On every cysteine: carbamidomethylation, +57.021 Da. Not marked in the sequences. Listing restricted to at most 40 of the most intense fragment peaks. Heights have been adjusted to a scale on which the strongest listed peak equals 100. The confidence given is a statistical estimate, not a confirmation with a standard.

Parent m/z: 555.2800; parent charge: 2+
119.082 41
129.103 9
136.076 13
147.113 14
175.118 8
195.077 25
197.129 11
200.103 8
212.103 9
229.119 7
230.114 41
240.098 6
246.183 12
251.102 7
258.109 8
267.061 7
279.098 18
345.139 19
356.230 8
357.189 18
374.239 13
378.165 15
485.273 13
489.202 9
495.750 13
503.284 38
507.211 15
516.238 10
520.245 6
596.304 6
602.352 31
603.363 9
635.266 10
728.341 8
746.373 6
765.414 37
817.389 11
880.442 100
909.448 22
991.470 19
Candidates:
1) TQDYVEQVK	99%
Calculated monoisotopic mass: 1108.5401 Da; Error: +4.9 ppm; Explained intensity: 69%; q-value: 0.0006; Precursor neutral mass: 1108.545 Da
Fragment matches:
119.082 41 unassigned
129.103 9 y1-18
136.076 13 Imm-Y
147.113 14 y1
175.118 8 unassigned
195.077 25 unassigned
197.129 11 unassigned
200.103 8 unassigned
212.103 9 b2-18
229.119 7 int VE
230.114 41 b2
240.098 6 int EQ-18
246.183 12 y2
251.102 7 int DY-28
258.109 8 int EQ
267.061 7 unassigned
279.098 18 int DY
345.139 19 b3
356.230 8 y3-18
357.189 18 unassigned
374.239 13 y3
378.165 15 int DYV
485.273 13 y4-18
489.202 9 unassigned
495.750 13 y8-18(2+)
503.284 38 y4
507.211 15 int DYVE
516.238 10 unassigned
520.245 6 int YVEQ
596.304 6 unassigned
602.352 31 y5
603.363 9 unassigned
635.266 10 unassigned
728.341 8 unassigned
746.373 6 unassigned
765.414 37 y6
817.389 11 unassigned
880.442 100 y7
909.448 22 unassigned
991.470 19 y8-17

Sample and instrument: Experimental condition: organism: Paraescarpia echinospica with endosymbiont; material: trophosome; setting: deep-sea cold seep. Proteolysis: trypsin. Measurements were performed with LTQ Orbitrap as the instrument.